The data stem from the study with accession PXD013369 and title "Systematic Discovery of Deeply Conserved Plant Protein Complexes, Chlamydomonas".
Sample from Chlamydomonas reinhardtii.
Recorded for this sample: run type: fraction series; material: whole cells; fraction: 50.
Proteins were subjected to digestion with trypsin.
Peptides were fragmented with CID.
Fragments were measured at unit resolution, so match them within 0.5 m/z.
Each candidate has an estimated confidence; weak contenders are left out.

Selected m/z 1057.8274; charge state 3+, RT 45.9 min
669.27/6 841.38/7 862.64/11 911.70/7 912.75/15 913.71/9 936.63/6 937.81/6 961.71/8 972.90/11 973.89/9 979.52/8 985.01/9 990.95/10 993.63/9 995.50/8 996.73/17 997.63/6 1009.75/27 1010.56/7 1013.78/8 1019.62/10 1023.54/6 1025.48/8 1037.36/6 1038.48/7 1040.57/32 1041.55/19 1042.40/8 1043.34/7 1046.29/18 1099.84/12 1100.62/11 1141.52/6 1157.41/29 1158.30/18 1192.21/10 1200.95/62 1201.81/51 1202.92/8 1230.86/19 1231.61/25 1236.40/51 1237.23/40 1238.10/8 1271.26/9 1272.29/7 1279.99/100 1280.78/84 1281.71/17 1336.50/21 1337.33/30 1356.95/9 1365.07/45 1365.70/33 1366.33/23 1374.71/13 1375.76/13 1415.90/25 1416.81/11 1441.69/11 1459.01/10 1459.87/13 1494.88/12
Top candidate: ALASTGLSASDVNYVNAHATSTQAGDMAEYR (99%)
Formula: C132H207N39O50S
Precursor error: +0.9 ppm
Explained intensity: 36%
Cleavages seen: 13 of 30
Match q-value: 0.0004
Protein: 3-oxoacyl-[acyl-carrier-protein] synthase (CHLRE_07g335300v5, A8JCK1)
Position in protein: 333-363
Taxon: Chlamydomonas reinhardtii
Fragment matches:
* 669.27 = y(5)
* 841.38 = y(7)
* 911.70 = y(17)++
* 972.90 = b(20)++ or y(28)+++
* 996.73 = y(29)+++
* 1023.54 = y(9)-NH3
* 1040.57 = y(9)
* 1041.55 = y(9) iso1
* 1099.84 = y(20)++
* 1141.52 = y(10)
* 1200.95 = y(22)++
* 1236.40 = y(23)++
* 1279.99 = y(24)++
* 1336.50 = y(25)++
* 1365.07 = y(26)++
* 1459.01 = y(28)++